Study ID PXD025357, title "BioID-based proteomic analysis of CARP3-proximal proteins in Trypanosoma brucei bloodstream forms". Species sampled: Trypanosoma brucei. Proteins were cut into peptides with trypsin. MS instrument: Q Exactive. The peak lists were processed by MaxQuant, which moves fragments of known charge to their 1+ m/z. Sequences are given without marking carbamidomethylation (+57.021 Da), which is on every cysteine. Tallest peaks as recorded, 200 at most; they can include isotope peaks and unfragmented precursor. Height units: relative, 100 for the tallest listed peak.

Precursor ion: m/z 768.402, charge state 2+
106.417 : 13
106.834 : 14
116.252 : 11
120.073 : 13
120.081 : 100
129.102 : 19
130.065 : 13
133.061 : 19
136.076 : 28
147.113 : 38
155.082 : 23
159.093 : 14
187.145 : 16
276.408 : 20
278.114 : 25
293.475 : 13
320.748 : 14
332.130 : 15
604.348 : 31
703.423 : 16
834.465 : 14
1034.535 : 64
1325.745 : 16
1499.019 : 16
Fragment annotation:
  120.081 immonium F
  1034.535 y10
  147.113 y1
  604.348 y6
  155.082 b2
  129.102 y1-H2O
  703.423 y7
  332.130 AEM internal
  834.465 y8
Assignment: GPSFIAEMVGVGMLK
How sure: 0.90
Modifications: none
Formula: C69H114N16O19S2
Calculated monoisotopic mass: 1534.7888 Da
Intensity explained: 57%
Bonds covered: 6 of 14
Protein: V-type proton ATPase subunit H (Tb10.70.7480, Q38CG7)
Protein positions: 300-314
Measured neutral mass: 1534.789 Da
Residues whose order the peaks leave open: G1-P2, S3-I5, A6-E7, G10-L14